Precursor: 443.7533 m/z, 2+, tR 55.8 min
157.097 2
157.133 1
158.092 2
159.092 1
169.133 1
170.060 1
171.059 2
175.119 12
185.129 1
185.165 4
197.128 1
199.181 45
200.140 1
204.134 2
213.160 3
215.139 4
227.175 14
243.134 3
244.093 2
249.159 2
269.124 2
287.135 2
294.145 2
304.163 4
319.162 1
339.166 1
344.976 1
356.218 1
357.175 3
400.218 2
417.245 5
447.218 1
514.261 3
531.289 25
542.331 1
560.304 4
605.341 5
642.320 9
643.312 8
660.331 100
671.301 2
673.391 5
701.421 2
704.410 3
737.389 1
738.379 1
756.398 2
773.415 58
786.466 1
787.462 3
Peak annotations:
y1 +R 175.119
y2 +E 304.163
y3 +L 417.245
y4 +N 531.289
y5 +E 660.331
y6 +L 773.415
b2 +IL 227.175
b3 +E 356.218
y1-17 158.092
y2-17 287.135
y3-17 400.218
y4-17 514.261
y5-18 642.320
a2 199.181
int. LE-28 215.139
int. LE 243.134
int. EN 244.093
int. LEN-18 339.166
int. LEN 357.175
Top candidate: ILENLER
Match confidence: firm
PTMs: none | Elemental formula: C38H67N11O13 | Monoisotopic mass: 885.4920 Da | Bonds covered: 6 of 6 | Observed mass: 885.492 Da

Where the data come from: Species: Aquifex aeolicus. Experimental condition: strain: VF5; material: cells; medium: SME mineral medium with thiosulfate under H2/CO2; time: late exponential phase; extract: total protein extract (5% SDS), S-Trap digestion. Proteins were proteolysed with trypsin. Spectra were acquired by HCD fragmentation; the instrument was Q Exactive.